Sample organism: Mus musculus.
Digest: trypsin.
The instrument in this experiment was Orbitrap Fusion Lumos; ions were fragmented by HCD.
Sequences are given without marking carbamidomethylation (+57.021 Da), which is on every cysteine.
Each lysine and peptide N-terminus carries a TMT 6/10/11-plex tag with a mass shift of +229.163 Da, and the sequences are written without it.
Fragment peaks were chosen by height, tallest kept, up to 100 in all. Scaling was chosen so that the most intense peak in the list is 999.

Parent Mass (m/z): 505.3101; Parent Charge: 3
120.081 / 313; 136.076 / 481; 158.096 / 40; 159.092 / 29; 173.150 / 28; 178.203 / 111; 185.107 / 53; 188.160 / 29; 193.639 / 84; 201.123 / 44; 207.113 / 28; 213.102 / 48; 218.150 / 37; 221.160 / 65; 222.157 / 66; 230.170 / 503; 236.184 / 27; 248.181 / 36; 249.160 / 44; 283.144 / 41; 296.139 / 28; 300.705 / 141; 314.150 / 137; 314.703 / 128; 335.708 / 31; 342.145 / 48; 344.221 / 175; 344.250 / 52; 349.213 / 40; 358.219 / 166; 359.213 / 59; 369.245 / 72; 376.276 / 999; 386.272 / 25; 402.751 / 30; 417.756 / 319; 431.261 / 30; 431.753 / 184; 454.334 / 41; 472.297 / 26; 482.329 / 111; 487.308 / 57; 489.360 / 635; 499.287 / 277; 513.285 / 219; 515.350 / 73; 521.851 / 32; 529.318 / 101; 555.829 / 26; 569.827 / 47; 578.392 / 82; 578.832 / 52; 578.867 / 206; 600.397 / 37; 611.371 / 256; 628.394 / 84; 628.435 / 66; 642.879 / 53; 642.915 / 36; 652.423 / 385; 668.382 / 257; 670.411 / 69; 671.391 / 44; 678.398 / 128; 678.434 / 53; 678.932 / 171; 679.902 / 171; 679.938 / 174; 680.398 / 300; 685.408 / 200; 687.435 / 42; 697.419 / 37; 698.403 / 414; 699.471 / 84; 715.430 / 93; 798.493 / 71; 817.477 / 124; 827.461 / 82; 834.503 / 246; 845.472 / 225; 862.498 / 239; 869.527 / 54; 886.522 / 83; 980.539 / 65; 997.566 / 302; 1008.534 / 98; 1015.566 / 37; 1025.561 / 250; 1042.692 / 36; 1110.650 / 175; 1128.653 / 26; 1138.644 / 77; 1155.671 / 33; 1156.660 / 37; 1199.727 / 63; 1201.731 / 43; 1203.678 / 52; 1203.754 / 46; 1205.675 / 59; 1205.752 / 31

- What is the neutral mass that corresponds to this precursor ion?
  1512.908 Da = 3 × (m/z − 1.00728).

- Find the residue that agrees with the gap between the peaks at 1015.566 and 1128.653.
  A difference of 113.087 is observed; it matches leucine or isoleucine (L/I), residue mass 113.084.

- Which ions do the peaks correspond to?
  376.276 -> y1 +K, 489.360 -> y2 +I, 652.423 -> y3 +Y, 886.522 -> y5 +SF, 1015.566 -> y6 +E, 1128.653 -> y7 +L, 386.272 -> b1 +R, 193.639 -> b1^2, 628.394 -> b3 +LE, 314.703 -> b3^2, 715.430 -> b4 +S, 358.219 -> b4^2, 862.498 -> b5 +F, 431.753 -> b5^2, 1025.561 -> b6 +Y, 513.285 -> b6^2, 1138.644 -> b7 +I, 569.827 -> b7^2, 555.829 -> y7-H2O^2, 482.329 -> b2-NH3, 611.371 -> b3-NH3, 697.419 -> b4-H2O, 698.403 -> b4-NH3, 349.213 -> b4-H2O^2, 845.472 -> b5-NH3, 1008.534 -> b6-NH3, 687.435 -> a4, 834.503 -> a5, 997.566 -> a6, 1110.650 -> a7, 120.081 -> immonium F, 136.076 -> immonium Y, 230.170 -> cleaved tag

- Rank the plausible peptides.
  1. RLESFYIK - near certain

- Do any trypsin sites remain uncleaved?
  The count is 1, after R1.

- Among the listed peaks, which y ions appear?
  y1, y2, y3, y5, y6 and y7.